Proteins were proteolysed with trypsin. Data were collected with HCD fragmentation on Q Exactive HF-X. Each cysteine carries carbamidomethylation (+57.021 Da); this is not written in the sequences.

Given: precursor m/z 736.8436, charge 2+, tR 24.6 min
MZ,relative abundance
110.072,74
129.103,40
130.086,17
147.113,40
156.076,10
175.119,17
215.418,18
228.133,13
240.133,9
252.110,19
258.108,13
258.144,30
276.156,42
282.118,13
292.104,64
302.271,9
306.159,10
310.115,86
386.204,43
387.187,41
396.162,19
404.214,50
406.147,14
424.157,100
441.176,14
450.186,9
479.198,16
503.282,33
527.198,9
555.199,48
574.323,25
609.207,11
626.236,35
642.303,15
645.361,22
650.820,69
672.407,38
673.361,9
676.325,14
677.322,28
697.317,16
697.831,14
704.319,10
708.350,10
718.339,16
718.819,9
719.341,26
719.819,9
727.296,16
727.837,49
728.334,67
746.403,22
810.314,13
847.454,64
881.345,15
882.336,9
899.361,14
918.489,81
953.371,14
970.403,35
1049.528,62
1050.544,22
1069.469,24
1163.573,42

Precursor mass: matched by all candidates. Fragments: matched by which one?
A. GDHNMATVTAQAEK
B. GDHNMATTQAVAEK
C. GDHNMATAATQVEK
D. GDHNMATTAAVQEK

Pick D, GDHNMATTAAVQEK. In terms of matched b and y ions, the counts are 13 for A, 14 for B, 15 for C and 20 for D.

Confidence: 0.99
Matched peaks: {"Imm-H": 110.072, "y1-H2O": 129.103, "y1-NH3": 130.086, "y1": 147.113, "VQ internal": 228.133, "HN internal": 252.110, "QE internal": 258.108, "y2-H2O": 258.144, "y2": 276.156, "a3": 282.118, "b3-H2O": 292.104, "b3": 310.115, "y3-H2O": 386.204, "y3-NH3": 387.187, "a4": 396.162, "y3": 404.214, "b4-H2O": 406.147, "b4": 424.157, "b9++": 450.186, "y4": 503.282, "b5": 555.199, "y5": 574.323, "b6-NH3": 609.207, "b6": 626.236, "y12-NH3++": 642.303, "y6": 645.361, "y12++": 650.820, "parent-H2O++": 727.837, "parent-NH3++": 728.334, "y7": 746.403, "b8-H2O": 810.314, "y8": 847.454, "b9-NH3": 882.336, "b9": 899.361, "y9": 918.489, "b10-NH3": 953.371, "b10": 970.403, "y10": 1049.528, "b11": 1069.469, "y11": 1163.573}